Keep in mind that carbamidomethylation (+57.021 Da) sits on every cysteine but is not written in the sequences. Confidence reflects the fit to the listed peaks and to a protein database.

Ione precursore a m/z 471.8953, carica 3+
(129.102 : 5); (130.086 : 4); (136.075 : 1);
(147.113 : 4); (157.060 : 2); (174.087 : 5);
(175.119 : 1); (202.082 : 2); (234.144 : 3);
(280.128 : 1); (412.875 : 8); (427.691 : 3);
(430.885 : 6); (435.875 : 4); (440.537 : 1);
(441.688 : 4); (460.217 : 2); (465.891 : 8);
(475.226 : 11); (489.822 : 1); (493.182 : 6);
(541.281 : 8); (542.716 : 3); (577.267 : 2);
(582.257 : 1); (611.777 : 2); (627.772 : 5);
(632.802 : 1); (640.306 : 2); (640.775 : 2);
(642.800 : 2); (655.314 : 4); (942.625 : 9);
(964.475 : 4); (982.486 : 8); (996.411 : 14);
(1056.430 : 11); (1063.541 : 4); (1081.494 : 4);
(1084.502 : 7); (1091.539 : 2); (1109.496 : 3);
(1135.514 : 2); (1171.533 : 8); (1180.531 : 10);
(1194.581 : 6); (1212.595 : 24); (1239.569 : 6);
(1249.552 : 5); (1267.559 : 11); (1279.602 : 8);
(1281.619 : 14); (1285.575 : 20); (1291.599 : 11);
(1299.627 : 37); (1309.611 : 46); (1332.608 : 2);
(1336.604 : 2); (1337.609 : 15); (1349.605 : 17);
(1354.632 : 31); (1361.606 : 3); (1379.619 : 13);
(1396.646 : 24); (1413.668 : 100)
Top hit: NSMVALVENLASK, carrying a calcium ion in place of two protons (+37.947 Da) at an undetermined site [fairly confident]
Protein: Unconventional myosin-Ig (MYO1G, B0I1T2) | Protein positions: 582-594 | Protein's organism: Homo sapiens | Observed mass: 1412.664 Da
Peak annotations: [(129.102, "y1-H2O"), (130.086, "y1-NH3"), (147.113, "y1"), (174.087, "a2"), (202.082, "b2"), (234.144, "y2"), (465.891, "precursor-H2O+++"), (541.281, "y10++"), (964.475, "y9-H2O"), (982.486, "y9"), (996.411, "b9"), (1063.541, "y10-H2O"), (1081.494, "a10"), (1109.496, "b10"), (1180.531, "b11"), (1194.581, "y11-H2O"), (1212.595, "y11"), (1239.569, "a12"), (1249.552, "b12-H2O"), (1267.559, "b12"), (1281.619, "y12-H2O"), (1299.627, "y12"), (1413.668, "precursor")]

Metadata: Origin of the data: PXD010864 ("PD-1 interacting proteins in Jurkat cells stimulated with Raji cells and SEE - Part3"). Sample source (organism): Homo sapiens. The sample: strain: Jurkat T cells with Raji B cells; material: cell lysate; extract: Strep-Tactin affinity purification of PD-1 complexes. The enzyme used for digestion was trypsin. Spectra from Orbitrap Fusion Lumos. Charge deconvolution was applied to those fragments whose charge was readable.